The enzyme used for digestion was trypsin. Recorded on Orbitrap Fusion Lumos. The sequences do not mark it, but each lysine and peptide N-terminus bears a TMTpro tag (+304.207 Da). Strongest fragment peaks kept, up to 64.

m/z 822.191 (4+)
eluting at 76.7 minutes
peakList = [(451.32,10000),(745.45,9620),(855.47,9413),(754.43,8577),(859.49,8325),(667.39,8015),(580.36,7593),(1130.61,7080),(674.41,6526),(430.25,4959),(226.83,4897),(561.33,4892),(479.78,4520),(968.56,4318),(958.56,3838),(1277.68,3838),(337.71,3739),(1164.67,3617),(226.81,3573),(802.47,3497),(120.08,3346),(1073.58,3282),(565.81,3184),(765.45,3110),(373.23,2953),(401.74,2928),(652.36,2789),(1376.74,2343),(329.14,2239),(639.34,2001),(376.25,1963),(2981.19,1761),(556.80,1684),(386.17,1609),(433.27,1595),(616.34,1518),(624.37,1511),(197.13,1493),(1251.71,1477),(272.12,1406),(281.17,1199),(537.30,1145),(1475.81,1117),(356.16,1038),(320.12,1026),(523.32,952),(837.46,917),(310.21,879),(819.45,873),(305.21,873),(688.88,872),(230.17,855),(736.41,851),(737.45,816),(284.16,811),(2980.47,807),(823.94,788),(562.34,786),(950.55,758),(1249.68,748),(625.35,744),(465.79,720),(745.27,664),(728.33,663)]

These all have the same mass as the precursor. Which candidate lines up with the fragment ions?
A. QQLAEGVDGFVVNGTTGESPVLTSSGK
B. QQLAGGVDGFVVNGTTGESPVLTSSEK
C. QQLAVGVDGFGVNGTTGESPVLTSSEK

Best fit: B

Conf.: 0.99
What each peak is:
mz,ion
120.08,immonium F
197.13,internal PV
272.12,internal GVD
284.16,internal SPV
305.21,cleaved tag
310.21,internal PVL
320.12,internal DGF
329.14,internal GGVD
433.27,b1
451.32,y1
561.33,b2
580.36,y2
667.39,y3
674.41,b3
736.41,y4-H2O
745.45,b4
754.43,y4
802.47,b5
837.46,y5-H2O
855.47,y5
859.49,b6
950.55,y6-H2O
958.56,b7
968.56,y6
1073.58,b8
1130.61,b9
1164.67,y8
1249.68,a10
1251.71,y9
1277.68,b10
1376.74,b11
1475.81,b12